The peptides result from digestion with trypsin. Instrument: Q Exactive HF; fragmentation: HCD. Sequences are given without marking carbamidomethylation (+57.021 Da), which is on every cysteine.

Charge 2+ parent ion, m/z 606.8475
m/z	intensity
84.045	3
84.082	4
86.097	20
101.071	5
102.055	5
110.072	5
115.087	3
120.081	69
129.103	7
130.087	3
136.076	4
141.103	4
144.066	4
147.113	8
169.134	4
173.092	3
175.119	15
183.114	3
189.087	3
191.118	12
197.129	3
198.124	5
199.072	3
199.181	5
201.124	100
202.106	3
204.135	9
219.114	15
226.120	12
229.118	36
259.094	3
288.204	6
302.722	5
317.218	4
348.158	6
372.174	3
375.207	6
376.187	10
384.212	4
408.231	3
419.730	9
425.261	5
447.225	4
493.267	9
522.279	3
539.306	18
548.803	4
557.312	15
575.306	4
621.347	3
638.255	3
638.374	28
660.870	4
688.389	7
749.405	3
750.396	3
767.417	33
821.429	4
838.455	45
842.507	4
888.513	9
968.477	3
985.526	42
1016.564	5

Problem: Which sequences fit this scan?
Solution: VPQSIIEEIGK [0.99]

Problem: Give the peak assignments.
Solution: Imm-E-H2O (84.045), Imm-K-NH3 (84.082), Imm-L/I (86.097), Imm-Q (101.071), Imm-E (102.055), y1-H2O (129.103), y1-NH3 (130.087), y1 (147.113), a2 (169.134), b2 (197.129), y2 (204.135), y3 (317.218), y10-NH3(2+) (548.803), y10(2+) (557.312), y5 (575.306), y6 (688.389), b7-NH3 (750.396), y8 (888.513), y9 (1016.564)
Likely also present: DIFAEVNHIR (2+, m/z 607.32): y1 (175.119), b2 (229.118), y2 (288.204), b3 (376.187), y3 (425.261), b4 (447.225), y4 (539.306), y5 (638.374), y6 (767.417), y7 (838.455), y8 (985.526)